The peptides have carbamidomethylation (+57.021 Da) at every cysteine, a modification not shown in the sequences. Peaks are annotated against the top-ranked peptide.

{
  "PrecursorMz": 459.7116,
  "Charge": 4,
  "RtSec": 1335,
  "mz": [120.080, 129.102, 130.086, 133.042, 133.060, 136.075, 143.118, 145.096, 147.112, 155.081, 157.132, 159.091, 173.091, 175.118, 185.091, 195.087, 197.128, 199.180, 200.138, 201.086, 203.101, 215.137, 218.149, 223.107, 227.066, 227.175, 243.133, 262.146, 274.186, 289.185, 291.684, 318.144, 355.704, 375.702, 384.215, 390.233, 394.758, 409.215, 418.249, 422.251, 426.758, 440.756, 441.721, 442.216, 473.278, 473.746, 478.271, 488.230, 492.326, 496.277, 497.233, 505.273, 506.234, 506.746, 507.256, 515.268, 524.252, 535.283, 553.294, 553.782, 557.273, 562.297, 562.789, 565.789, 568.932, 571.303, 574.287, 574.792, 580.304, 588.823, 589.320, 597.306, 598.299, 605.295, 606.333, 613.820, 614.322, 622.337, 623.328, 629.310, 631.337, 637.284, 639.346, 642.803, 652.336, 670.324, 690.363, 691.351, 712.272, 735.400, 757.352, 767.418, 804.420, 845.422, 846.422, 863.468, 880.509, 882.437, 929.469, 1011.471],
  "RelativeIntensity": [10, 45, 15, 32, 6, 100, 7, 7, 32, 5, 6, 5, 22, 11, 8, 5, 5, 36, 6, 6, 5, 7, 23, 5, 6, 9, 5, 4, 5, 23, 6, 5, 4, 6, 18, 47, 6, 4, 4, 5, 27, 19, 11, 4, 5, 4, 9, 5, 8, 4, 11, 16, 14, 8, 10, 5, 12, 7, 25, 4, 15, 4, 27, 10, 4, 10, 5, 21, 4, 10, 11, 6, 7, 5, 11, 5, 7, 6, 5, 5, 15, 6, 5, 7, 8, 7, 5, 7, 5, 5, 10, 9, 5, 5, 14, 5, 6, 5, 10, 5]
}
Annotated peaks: 175.118 y1 +R, 409.215 y3 +FS, 524.252 y4 +D, 652.336 y5 +K, 882.437 y7 +TE, 441.721 y7 2+, 1011.471 y8 +E, 506.234 y8 2+, 562.789 y9 2+ +L, 598.299 y10 2+ +A, 442.216 y11 3+ +E, 568.932 y15 3+, 712.272 b7, 497.233 y8-H2O 2+, 553.782 y9-H2O 2+, 120.080 F immonium
Suggested sequence: MGHGEEALETEKDFSR
Assignment confidence: 0.90
Other candidates: nothing close
Modifications: none
Chemical formula: C76H118N22O29S
Monoisotopic mass: 1834.8156 Da
Precursor error: +0.9 ppm
Explained intensity: 13%
Bonds covered: 10 of 15
Protein's organism: Caenorhabditis elegans
Precursor neutral mass: 1834.817 Da
Order taken from the database: G2-E5, T10-E11, F14-S15

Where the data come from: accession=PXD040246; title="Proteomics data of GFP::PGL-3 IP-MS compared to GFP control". The analysed material came from Caenorhabditis elegans. Immunoprecipitation-mass spectrometry was used to identify protein components of PGL granules in heat-stressed Caenorhabditis elegans embryos. GFP::PGL-3 was pulled down with GFP-Trap beads from extracts of embryos grown at 26 °C and compared with a GFP-only control pull-down. Recorded for this sample: material: embryos; treatment: heat stress (26 °C); extract: GFP-Trap immunoprecipitation. Proteolysis was carried out with trypsin. Which instrument and fragmentation? Orbitrap Exploris 480 and HCD.